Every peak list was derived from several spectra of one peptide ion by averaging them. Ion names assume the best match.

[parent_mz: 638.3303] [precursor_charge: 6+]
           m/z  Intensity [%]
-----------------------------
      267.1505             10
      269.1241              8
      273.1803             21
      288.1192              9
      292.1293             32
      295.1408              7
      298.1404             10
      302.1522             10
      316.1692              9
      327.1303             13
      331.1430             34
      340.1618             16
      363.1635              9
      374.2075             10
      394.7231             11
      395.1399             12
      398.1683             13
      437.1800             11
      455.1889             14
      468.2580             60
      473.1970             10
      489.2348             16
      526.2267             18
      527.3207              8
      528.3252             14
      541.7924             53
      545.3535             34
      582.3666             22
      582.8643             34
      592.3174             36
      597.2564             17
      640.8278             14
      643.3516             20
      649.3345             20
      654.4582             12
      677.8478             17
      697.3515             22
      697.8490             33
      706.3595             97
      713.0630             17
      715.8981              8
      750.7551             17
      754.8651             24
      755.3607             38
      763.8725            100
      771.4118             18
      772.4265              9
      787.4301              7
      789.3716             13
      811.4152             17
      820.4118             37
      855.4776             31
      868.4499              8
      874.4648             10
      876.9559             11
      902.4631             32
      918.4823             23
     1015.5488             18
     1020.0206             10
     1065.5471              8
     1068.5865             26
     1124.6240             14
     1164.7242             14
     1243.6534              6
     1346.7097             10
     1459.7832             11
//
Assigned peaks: 267.1505 int. FF-CO; 273.1803 y4++; 288.1192 int. TDA; 295.1408 int. FF; 340.1618 b5-H2O; 363.1635 int. NTF; 374.2075 int. PYL; 394.7231 y6++; 455.1889 b6-H2O; 468.2580 y7++; 473.1970 b6; 489.2348 int. PYLD; 526.2267 b7-H2O; 528.3252 y4-NH3; 541.7924 y8++; 545.3535 y4; 592.3174 y9++; 640.8278 y10-NH3++; 643.3516 y5-NH3; 649.3345 y10++; 677.8478 y11++; 697.3515 y12-H2O++; 697.8490 y12-NH3++; 706.3595 y12++; 754.8651 y13-H2O++; 755.3607 y13-NH3++; 763.8725 y13++; 771.4118 y6-NH3; 772.4265 y6-NH3 13C; 811.4152 y14-H2O++; 820.4118 y14++; 868.4499 y15-NH3++; 876.9559 y15++; 918.4823 y7-NH3; 1065.5471 y8-NH3
Putative IDs: {"AGAGTDAAIDSLKPYLDKGDIIIDGGNTFFQDTIRR": "90%"}
Mods: none
Elemental formula: C168H266N46O56
Calculated monoisotopic mass: 3823.9381 Da
Intensity explained: 64%
Source protein: 6-phosphogluconate dehydrogenase, decarboxylating (gnd, P00350)
Protein's organism: Escherichia coli

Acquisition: Organism(s): Escherichia coli. Fragmentation type: HCD.